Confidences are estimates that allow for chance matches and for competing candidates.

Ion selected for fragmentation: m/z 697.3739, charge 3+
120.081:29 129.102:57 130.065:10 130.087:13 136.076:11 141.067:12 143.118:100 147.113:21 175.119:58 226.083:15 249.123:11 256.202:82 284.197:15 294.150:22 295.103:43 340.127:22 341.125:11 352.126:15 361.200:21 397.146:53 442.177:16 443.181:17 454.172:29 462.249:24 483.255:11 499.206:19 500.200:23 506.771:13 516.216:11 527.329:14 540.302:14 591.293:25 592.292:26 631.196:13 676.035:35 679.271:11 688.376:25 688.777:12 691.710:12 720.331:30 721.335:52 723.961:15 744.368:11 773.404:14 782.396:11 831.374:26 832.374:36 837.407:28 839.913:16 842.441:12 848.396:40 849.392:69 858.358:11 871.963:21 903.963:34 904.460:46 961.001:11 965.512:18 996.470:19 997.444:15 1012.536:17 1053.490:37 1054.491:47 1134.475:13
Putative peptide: (cam)-IIKEEINDIKDTDVIM(ox)K
Match confidence: 0.60
Assigned peaks: y1-18 (129.102), y1-17 (130.087), a1 (143.118), y1 (147.113), a2 (256.202), b2 (284.197), y2 (294.150), y8^2 (483.255), b8^2 (506.771), y7-64 (773.404), y7 (837.407), y14^2 (839.913), b14^2 (842.441), y15-64^2 (871.963), y15^2 (903.963), y15^2+i (904.460), y8 (965.512), b8 (1012.536)

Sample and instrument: The material is from Homo sapiens. Recorded for this sample: strain: HEK293A; material: cell lysate immunoprecipitate; extract: S-protein agarose pull-down, SDS-PAGE gel slices, trypsin digest. Protein digestion was performed with trypsin. How were the spectra acquired? On LTQ Orbitrap Elite, using HCD.